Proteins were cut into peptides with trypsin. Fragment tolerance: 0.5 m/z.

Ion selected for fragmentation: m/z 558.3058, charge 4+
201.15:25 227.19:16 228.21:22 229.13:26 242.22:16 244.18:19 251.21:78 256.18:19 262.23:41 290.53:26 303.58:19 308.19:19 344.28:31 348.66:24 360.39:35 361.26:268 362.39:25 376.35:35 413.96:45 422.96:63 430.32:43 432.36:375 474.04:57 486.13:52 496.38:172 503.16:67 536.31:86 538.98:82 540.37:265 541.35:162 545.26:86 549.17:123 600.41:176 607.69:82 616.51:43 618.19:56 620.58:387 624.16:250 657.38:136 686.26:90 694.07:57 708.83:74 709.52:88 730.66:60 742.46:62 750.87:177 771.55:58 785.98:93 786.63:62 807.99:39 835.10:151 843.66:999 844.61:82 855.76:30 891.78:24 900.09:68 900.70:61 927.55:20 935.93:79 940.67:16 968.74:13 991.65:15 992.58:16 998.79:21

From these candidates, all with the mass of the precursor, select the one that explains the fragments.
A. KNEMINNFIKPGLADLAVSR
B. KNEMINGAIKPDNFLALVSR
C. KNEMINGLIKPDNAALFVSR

A, i.e. KNEMINNFIKPGLADLAVSR. Looking at matched b and y ions, we get 28 for A, 19 for B and 19 for C.

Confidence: firm
Peaks accounted for:
  262.23 y(2)
  361.26 y(3)
  362.39 y(3) 13C
  432.36 y(4)
  496.38 b(8)++
  600.41 b(16)+++
  616.51 b(5)
  620.58 y(12)++
  624.16 b(17)+++
  686.26 b(19)+++
  750.87 b(13)++ or y(14)++
  785.98 b(14)++
  807.99 y(15)++
  843.66 b(15)++
  844.61 y(8)
  900.09 b(16)++
  998.79 y(10)